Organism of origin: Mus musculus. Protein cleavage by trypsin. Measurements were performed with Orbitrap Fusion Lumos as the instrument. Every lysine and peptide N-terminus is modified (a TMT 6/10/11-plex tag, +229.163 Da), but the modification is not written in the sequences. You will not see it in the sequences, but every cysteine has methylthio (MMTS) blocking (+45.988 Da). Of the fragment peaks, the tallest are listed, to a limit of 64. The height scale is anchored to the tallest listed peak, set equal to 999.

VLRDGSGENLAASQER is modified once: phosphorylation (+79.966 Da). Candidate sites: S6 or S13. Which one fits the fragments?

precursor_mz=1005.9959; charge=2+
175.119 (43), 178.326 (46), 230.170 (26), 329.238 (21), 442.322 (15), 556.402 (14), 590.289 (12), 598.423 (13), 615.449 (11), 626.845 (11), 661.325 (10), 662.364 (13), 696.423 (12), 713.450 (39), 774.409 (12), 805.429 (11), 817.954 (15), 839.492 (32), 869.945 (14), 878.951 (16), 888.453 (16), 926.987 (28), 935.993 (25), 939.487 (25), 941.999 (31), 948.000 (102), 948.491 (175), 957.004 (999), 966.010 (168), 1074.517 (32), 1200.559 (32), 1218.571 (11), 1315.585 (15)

The modification is assigned to S6: VLRDGS[Phospho]GENLAASQER. The observation of y7 at 774.409, y8 at 888.453 and y10 at 1074.517 is consistent with S6 and inconsistent with S13.

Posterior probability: 0.99
Fragment assignments: 957.004 = p-H3PO4++ | 175.119 = y1 | 713.450 = b4 | 1200.559 = y12-H3PO4 | 839.492 = b6-H3PO4 | 1074.517 = y10 | 230.170 = intact tag | 329.238 = b1 | 888.453 = y8 | 1315.585 = y13-H3PO4 | 442.322 = b2 | 869.945 = b15-H3PO4++ | 598.423 = b3 | 662.364 = b11-H3PO4++ | 774.409 = y7 | 696.423 = b4-NH3 | 590.289 = y5 | 626.845 = b10-H3PO4++ | 805.429 = b14-H3PO4++ | 661.325 = y6